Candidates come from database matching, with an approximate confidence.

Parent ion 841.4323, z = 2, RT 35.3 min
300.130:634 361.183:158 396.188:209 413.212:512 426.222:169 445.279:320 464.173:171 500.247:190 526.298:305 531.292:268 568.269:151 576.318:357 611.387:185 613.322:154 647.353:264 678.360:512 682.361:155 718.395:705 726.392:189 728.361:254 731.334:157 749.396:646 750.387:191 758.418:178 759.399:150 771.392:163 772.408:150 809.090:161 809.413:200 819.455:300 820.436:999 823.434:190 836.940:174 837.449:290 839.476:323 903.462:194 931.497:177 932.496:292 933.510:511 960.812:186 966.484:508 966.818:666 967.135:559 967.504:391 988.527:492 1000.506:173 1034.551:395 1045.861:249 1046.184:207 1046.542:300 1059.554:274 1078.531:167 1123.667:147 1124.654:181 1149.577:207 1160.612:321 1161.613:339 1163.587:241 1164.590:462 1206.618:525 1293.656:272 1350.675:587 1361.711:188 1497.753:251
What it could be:
- ALFGSGDTIAAFGLN[+0.9840]AR (highly likely)
Modified residues: deamidation on N15 | Formula: C75H116N20O24 | Calculated mass: 1680.8471 Da | Intensity explained: 28% | Source protein: Outer membrane protein beta-barrel domain-containing protein (MXAN_7407, Q1CVR0) | Location: 104-120 | Neutral mass: 1680.850 Da | Order taken from the database: A1-L2, G13-L14, N15-R17
Explained peaks: 361.18 y3 | 531.29 y5 | 678.36 y6 | 749.40 y7 | 820.44 y8 | 933.51 y9 | 1034.55 y10 | 1149.58 y11 | 1206.62 y12 | 1293.66 y13 | 1350.68 y14 | 1497.75 y15 | 731.33 b8-H2O

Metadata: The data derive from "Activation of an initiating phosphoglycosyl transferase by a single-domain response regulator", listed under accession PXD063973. The sample was obtained from Myxococcus xanthus DK 1622. Conditions of this sample: strain: DK1622 background; material: cells. Protein cleavage by trypsin. Spectra were recorded on Orbitrap Exploris 480 using HCD fragmentation.